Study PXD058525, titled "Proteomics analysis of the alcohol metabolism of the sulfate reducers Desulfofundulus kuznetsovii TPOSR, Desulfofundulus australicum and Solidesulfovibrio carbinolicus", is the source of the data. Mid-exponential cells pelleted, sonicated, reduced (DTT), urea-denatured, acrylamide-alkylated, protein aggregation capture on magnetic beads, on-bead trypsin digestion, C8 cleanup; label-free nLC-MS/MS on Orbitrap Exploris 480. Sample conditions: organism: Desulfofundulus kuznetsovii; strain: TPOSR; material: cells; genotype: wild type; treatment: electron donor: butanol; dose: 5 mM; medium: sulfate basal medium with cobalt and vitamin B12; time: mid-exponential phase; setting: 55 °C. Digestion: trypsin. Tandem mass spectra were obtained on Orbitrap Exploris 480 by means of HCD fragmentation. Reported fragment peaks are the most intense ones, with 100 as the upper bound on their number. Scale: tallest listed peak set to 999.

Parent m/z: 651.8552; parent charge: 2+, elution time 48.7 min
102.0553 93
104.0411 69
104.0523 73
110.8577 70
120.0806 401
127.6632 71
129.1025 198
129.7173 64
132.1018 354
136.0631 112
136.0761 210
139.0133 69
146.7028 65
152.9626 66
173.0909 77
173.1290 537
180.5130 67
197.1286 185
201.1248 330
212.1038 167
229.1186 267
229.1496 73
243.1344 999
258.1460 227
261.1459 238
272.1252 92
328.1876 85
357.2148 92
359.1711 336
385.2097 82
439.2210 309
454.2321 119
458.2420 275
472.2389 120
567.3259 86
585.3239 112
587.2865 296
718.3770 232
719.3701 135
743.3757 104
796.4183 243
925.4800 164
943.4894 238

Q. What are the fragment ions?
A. 132.1018: y_1+ +L | 261.1459: y_2+ +E | 718.3770: y_6+ | 201.1248: b_2+ +SI | 258.1460: b_3+ +G | 357.2148: b_4+ +V | 472.2389: b_5+ +D | 585.3239: b_6+ +L | 796.4183: b_8+ +PN | 943.4894: b_9+ +F | 243.1344: y_2-H2O+ | 454.2321: b_5-H2O+ | 925.4800: b_9-H2O+ | 173.1290: a_2+ | 212.1038: internal PN | 229.1186: internal DL | 272.1252: internal GVD | 328.1876: internal VDL | 359.1711: internal PNF | 385.2097: internal IGVD | 458.2420: internal PNFV | 587.2865: internal PNFVE | 102.0553: imm E | 120.0806: imm F

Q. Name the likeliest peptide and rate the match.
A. SIGVDLPNFVEL
Reliability: secure, 99%
Lower-ranked matches: none

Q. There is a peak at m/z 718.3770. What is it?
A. What appears at m/z 718.3770 is y_6+, namely the last 6 residues (PNFVEL), charge 1+.

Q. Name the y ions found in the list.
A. y1, y2 and y6.